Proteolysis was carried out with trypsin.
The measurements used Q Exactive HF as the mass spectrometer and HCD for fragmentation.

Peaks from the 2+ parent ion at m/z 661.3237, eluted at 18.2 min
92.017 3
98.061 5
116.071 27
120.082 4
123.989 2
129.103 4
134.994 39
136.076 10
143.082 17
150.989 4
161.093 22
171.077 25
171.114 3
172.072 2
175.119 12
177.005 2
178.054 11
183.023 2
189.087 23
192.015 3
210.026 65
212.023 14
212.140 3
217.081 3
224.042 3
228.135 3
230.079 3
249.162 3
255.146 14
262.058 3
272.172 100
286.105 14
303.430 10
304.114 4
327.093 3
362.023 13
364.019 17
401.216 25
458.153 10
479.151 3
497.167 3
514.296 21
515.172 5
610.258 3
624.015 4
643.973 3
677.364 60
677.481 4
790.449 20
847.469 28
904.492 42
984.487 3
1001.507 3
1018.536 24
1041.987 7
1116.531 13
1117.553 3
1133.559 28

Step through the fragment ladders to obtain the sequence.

Neutral mass 1320.633 Da (precursor m/z 661.3237, 2+).

y series read C-terminus first; origin at water plus a proton (19.018):
y1 175.119: +156.101 = R
y2 272.172: +97.053 = P
y3 401.216: +129.044 = E
y4 514.296: +113.080 = L/I
y5 677.364: +163.068 = Y
y6 790.449: +113.085 = L/I
y7 847.469: +57.020 = G
y8 904.492: +57.023 = G
y9 1018.536: +114.044 = N
y10 1133.559: +115.023 = D
Gap from the last y ion to MH+: 188.08 = tentatively G + M, or S + T, order unknown

With a proton (1.007) as the starting point, the b ladder from the N-terminus reads:
b2 189.087: +188.080 = tentatively G + M, or S + T, order unknown
b3 304.114: +115.027 = D

Combined: (188.080 Da)DNGGLYLEPR. These steps give only the mass of each gap. L is written for L/I.

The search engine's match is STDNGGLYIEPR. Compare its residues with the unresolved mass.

ST weighs 188.080, for the gap of 188.080.
Peptide mass: 1320.631 Da (calculated).

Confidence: almost certain, 99%
Matched peaks:
136.076,imm. Y
161.093,a(2)
171.077,b(2)-H2O
171.114,int. GL
172.072,int. NG
175.119,y(1)
189.087,b(2)
217.081,int. TD
228.135,int. GGL
230.079,int. DN
255.146,y(2)-NH3
272.172,y(2)
286.105,b(3)-H2O
304.114,b(3)
401.216,y(3)
458.153,b(5)-NH3
514.296,y(4)
515.172,b(6)-NH3
677.364,y(5)
790.449,y(6)
847.469,y(7)
904.492,y(8)
1001.507,y(9)-NH3
1018.536,y(9)
1116.531,y(10)-NH3
1133.559,y(10)